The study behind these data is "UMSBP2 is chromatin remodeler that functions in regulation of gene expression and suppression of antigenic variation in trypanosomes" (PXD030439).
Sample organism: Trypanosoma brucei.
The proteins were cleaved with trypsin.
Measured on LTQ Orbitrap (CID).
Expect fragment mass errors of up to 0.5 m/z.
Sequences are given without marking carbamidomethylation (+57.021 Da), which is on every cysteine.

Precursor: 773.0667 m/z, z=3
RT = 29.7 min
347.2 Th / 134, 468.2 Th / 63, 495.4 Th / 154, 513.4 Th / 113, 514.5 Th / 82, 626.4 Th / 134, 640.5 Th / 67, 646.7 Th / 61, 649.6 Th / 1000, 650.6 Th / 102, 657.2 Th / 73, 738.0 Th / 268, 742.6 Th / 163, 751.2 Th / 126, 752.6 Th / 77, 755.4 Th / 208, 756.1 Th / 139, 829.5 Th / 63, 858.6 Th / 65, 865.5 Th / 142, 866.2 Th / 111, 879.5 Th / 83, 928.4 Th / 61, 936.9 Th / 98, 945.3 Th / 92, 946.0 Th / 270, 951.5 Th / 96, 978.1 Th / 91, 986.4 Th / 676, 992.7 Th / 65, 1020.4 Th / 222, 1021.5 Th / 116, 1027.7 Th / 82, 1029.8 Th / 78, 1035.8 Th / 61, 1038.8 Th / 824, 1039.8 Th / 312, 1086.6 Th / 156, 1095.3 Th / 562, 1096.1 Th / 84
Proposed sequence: KIWCYGPDNRGPNVVVDVTK - 0.99
Elemental formula: C103H161N29O30S
Theoretical neutral mass: 2316.1685 Da
Species: Trypanosoma brucei
Neutral mass: 2316.178 Da
Stretches of unproven order: P7-D8, N9-R10, G11-V14, T19-K20
Explained peaks: {"y_3": 347.2, "y_12-H2O^2": 640.5, "y_12^2": 649.6, "b_5": 751.2, "y_14^2": 755.4, "b_14^2": 829.5, "y_16^2": 865.5, "b_16^2": 928.4, "y_17^2": 945.3, "b_17^2": 986.4, "b_8": 1020.4, "b_8+i": 1021.5, "y_10": 1027.7, "b_18^2": 1035.8, "y_18^2": 1038.8, "y_19^2": 1095.3}